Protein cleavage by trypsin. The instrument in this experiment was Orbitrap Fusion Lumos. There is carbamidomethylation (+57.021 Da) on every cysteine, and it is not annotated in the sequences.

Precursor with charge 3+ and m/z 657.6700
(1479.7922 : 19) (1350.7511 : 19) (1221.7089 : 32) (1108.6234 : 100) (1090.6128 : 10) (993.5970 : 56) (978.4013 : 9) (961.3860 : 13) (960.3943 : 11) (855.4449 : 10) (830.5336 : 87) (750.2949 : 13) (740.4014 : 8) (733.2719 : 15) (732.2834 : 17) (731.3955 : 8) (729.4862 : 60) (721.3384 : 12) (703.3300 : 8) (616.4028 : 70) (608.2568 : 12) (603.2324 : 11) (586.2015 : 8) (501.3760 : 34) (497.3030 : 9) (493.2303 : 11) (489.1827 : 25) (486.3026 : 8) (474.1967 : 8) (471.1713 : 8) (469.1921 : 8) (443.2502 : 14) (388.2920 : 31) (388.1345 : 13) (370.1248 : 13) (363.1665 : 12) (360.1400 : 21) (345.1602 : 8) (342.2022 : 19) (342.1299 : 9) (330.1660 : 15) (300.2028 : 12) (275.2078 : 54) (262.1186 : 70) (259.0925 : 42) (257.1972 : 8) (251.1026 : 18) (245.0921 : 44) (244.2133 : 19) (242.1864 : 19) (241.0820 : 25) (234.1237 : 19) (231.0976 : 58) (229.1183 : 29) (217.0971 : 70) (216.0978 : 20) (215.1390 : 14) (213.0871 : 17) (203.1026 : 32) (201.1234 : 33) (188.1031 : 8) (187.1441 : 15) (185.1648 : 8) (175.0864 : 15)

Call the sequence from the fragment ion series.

For the precursor at m/z 657.6700 in charge state 3+, the neutral mass is 1969.988 Da.

y ions read from the C-terminal end; the starting point is water plus a proton (19.018):
y2 275.2078: +256.1900 = possibly K + K
y3 388.2920: +113.0842 = L/I
y4 501.3760: +113.0840 = L/I
y5 616.4028: +115.0268 = D
y6 729.4862: +113.0834 = L/I
y7 830.5336: +101.0474 = T
y8 993.5970: +163.0634 = Y
y9 1108.6234: +115.0264 = D
y10 1221.7089: +113.0855 = L/I
y11 1350.7511: +129.0422 = E
y12 1479.7922: +129.0411 = E
Subtracting the last y ion from MH+: 491.20 = a stretch of undetermined residues

b series (read from the N-terminus; start 1.007, a proton):
b2 262.1186: +261.1113 = perhaps F + N (order unknown)
b3 363.1665: +101.0479 = T
b ion 750.2949: +387.1284 = a stretch of undetermined residues
b ion 978.4013: +228.1064 = perhaps D + L/I, or E + V, or M + P (order unknown)

The complement of y 1479.7922 lies 129.04 from b 363.1665: E

From these steps alone: (261.1113 Da)TEEELDYTLDLL(256.1900 Da). L = Leu or Ile.

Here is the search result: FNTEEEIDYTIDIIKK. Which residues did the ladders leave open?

261.1113: FN, 261.111 by calculation
256.1900: KK, 256.190 by calculation
The peptide's calculated mass is 1969.988 Da.

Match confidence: 99%
Fragment ions:
| m/z | ion |
|---|---|
| 187.1441 | int TI-CO |
| 188.1031 | int NT-CO |
| 201.1234 | int ID-CO |
| 203.1026 | int TE-CO |
| 213.0871 | int TE-H2O |
| 215.1390 | int TI |
| 216.0978 | int NT |
| 229.1183 | int ID |
| 231.0976 | int TE |
| 234.1237 | a2 |
| 241.0820 | int EE-H2O |
| 242.1864 | int IK |
| 245.0921 | b2-NH3 |
| 257.1972 | y2-H2O |
| 259.0925 | int EE |
| 262.1186 | b2 |
| 275.2078 | y2 |
| 330.1660 | int TID |
| 342.1299 | int TEE-H2O |
| 342.2022 | int IDI |
| 360.1400 | int TEE |
| 363.1665 | b3 |
| 370.1248 | int EEE-H2O |
| 388.1345 | int EEE |
| 388.2920 | y3 |
| 443.2502 | int TIDI |
| 474.1967 | b4-H2O |
| 489.1827 | int TEEE |
| 493.2303 | int IDYT |
| 497.3030 | y8(2+) |
| 501.3760 | y4 |
| 616.4028 | y5 |
| 729.4862 | y6 |
| 731.3955 | y12-H2O(2+) |
| 732.2834 | b6-H2O |
| 733.2719 | b6-NH3 |
| 740.4014 | y12(2+) |
| 750.2949 | b6 |
| 830.5336 | y7 |
| 855.4449 | y14(2+) |
| 960.3943 | b8-H2O |
| 961.3860 | b8-NH3 |
| 978.4013 | b8 |
| 993.5970 | y8 |
| 1090.6128 | y9-H2O |
| 1108.6234 | y9 |
| 1221.7089 | y10 |
| 1350.7511 | y11 |
| 1479.7922 | y12 |